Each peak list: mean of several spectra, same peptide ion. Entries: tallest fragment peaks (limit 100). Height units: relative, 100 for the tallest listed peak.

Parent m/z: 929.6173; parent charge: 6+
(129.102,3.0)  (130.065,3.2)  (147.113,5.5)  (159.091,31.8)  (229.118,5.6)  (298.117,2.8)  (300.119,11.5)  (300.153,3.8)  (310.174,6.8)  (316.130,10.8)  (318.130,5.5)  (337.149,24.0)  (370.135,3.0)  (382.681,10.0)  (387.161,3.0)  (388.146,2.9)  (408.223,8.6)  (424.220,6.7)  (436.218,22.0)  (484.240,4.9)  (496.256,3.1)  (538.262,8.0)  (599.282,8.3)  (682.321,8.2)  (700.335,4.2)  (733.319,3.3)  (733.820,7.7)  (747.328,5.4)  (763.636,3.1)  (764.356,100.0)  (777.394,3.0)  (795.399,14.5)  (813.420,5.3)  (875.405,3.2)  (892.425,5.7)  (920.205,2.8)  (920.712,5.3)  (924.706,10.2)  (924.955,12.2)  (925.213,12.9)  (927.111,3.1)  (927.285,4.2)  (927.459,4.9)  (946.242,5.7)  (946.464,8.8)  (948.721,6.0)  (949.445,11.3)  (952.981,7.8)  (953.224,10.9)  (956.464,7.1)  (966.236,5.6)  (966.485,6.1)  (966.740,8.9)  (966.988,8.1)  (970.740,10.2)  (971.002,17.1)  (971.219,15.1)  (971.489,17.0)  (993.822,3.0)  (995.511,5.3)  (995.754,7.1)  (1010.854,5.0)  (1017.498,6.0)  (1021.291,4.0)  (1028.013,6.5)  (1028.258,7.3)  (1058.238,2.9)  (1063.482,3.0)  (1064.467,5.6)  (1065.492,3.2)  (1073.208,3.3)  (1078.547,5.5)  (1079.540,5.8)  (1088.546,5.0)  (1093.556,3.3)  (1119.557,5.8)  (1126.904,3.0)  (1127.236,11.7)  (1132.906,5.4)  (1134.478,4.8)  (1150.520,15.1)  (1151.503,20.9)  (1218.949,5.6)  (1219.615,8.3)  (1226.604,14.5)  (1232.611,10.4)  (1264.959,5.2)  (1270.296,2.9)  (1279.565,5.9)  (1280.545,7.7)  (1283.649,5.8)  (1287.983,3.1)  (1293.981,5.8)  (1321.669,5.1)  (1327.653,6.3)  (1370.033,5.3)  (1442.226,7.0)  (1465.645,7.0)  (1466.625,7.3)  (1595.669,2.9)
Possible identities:
- EPQVYTLPPSREEMTKNQVSLTC(+57.02)LVKGFYPSDIAVEWESNGQPENNYK: 90%
Formula: C246H375N63O81S2 | Intensity explained: 48% | Order not fixed by the main ion series: E1-F28, P30-D32, V35-E36, P43-E44
Marked peaks:
129.102,y1-18
147.113,y1
159.091,imm(W)
229.118,int. DI
298.117,int. EW-18
300.119,int. PSD
300.153,int. DIA
310.174,y2
316.130,int. EW
337.149,b3-18
382.681,y6^2
387.161,int. SNGQ
388.146,int. ESNG
424.220,y3
436.218,b4-18
484.240,int. PSDIA
496.256,int. KGFY
538.262,y4
599.282,b5-18
700.335,b6-18
733.319,y12^2
747.328,y6-17
764.356,y6
813.420,b7-18
875.405,y7-17
892.425,y7
949.445,y8
1063.482,y9
1078.547,b28^3
1132.906,b29^3
1150.520,y10
1232.611,b32^3
1270.296,b33^3
1279.565,y11
1293.981,b34^3
1370.033,b36^3
1442.226,b25-18^2
1465.645,y12
1466.625,y12 iso1

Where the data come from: The method of fragmentation was HCD.